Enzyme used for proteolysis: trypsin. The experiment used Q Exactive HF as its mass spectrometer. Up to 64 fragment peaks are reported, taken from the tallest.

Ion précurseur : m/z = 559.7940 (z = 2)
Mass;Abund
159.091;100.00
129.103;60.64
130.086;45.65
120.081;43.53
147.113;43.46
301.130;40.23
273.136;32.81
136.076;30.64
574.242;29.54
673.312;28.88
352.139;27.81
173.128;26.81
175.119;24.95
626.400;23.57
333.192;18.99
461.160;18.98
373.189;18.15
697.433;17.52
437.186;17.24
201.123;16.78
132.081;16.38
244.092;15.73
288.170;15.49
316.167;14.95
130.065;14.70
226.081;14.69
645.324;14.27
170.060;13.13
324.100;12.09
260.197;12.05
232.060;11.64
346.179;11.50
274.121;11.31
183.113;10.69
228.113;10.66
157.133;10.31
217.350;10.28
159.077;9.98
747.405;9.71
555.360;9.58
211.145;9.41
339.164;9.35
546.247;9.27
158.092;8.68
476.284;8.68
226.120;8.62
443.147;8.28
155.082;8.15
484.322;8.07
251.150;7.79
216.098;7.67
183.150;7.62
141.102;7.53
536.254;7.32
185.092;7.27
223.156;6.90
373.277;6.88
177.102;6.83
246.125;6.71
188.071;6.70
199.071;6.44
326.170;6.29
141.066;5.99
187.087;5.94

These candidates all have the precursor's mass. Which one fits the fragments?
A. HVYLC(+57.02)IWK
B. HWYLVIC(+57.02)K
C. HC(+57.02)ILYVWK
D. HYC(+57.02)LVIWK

It is D, HYC(+57.02)LVIWK.

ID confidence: 99%
Annotation: 147.113 = y1 | 333.192 = y2 | 301.130 = b2 | 461.160 = b3 | 574.242 = b4 | 673.312 = b5 | 129.103 = y1-H2O | 130.086 = y1-NH3 | 316.167 = y2-NH3 | 443.147 = b3-H2O | 273.136 = a2 | 546.247 = a4 | 373.189 = internal-C(+57.02)LV | 437.186 = internal-YC(+57.02)L | 536.254 = internal-YC(+57.02)LV | 136.076 = immonium Y | 159.091 = immonium W